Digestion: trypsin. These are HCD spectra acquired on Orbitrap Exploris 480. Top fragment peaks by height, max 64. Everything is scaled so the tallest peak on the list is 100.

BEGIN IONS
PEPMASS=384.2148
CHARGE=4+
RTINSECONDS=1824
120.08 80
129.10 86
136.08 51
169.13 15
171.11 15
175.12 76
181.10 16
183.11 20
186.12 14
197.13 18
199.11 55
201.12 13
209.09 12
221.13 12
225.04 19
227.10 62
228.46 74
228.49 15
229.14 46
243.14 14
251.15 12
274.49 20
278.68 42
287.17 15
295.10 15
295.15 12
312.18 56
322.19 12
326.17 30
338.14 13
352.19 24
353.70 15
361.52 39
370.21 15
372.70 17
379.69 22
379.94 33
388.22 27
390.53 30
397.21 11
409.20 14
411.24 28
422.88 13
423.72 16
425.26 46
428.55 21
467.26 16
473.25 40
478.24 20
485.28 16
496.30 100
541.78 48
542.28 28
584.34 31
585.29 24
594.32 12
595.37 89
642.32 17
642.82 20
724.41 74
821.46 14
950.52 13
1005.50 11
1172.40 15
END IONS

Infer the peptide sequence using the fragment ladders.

The uncharged mass of the precursor at m/z 384.2148 (4+) is 1532.830 Da.

y ions, from the C-terminus, starting at water plus a proton (19.018):
y1 175.12: +156.10 = R
y2 312.18: +137.06 = H
y3 425.26: +113.08 = L/I
y4 496.30: +71.04 = A
y5 595.37: +99.07 = V
y6 724.41: +129.04 = E
y7 821.46: +97.05 = P
From the last y ion to the whole peptide (MH+): 712.38 = a gap of unknown composition

Series: b; read from: N-terminus; start: a proton (1.007):
b 287.17: +286.16 = a gap of unknown composition
b 388.22: +101.05 = T
b 485.28: +97.06 = P
b 584.34: +99.06 = V

Across the two ladders, b 584.34 to the complement of y 821.46: 129.04 = E

What the steps support is [286.16]TPVEPEVALHR; they leave the rest open. Any L could be I.

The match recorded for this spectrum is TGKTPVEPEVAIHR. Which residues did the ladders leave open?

The gap of 286.16 is TGK, calculated 286.164.
Peptide mass: 1532.831 Da (calculated).

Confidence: 0.99
Peak identities:
175.12  y_1
312.18  y_2
425.26  y_3
496.30  y_4
595.37  y_5
724.41  y_6
821.46  y_7
411.24  y_7 2+
274.49  y_7 3+
287.17  b_3
388.22  b_4
485.28  b_5
243.14  b_5 2+
584.34  b_6
295.15  y_2-NH3
353.70  y_6-H2O 2+
370.21  b_4-H2O
467.26  b_5-H2O
397.21  b_8-NH3 2+
322.19  AIH internal